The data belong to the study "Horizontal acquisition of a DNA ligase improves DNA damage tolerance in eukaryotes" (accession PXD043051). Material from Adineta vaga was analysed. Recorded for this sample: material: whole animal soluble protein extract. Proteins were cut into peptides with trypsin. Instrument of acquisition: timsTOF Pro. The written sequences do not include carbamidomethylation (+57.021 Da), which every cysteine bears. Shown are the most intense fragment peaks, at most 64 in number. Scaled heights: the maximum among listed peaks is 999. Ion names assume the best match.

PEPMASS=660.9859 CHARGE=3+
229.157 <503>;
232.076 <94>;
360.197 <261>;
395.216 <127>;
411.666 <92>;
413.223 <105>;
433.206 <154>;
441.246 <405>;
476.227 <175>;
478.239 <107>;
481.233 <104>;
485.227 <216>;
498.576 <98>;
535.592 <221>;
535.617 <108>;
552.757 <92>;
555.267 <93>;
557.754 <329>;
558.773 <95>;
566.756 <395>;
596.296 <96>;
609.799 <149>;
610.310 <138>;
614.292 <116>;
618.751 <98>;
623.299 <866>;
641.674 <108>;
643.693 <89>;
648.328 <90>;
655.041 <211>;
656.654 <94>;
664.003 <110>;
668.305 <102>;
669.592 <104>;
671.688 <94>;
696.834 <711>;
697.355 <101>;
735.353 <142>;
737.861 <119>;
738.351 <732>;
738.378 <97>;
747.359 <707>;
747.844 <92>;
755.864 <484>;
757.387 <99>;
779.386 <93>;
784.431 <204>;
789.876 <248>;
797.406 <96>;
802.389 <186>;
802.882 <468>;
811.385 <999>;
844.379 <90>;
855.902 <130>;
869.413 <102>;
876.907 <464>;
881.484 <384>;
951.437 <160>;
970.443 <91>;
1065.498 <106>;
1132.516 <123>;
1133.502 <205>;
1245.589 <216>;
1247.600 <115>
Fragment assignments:
- 229.157: y2+ +PL
- 360.197: y3+ +M
- 395.216: b3+ +RTH
- 485.227: b9++
- 1132.516: b10+ +Y
- 566.756: b10++
- 1245.589: b11+ +L
- 623.299: b11++
- 696.834: b12++ +F
- 747.359: b13++ +T
- 811.385: b14++ +Q
- 876.907: b15++ +M
- 951.437: b9-H2O+
- 557.754: b10-H2O++
- 614.292: b11-H2O++
- 738.351: b13-H2O++
- 802.389: b14-H2O++
Hits: {"RTHN[Deamidated]GESVSYLFTQMPL": "good"}
Calculated mass: 1979.9411 Da
Intensity explained: 51%
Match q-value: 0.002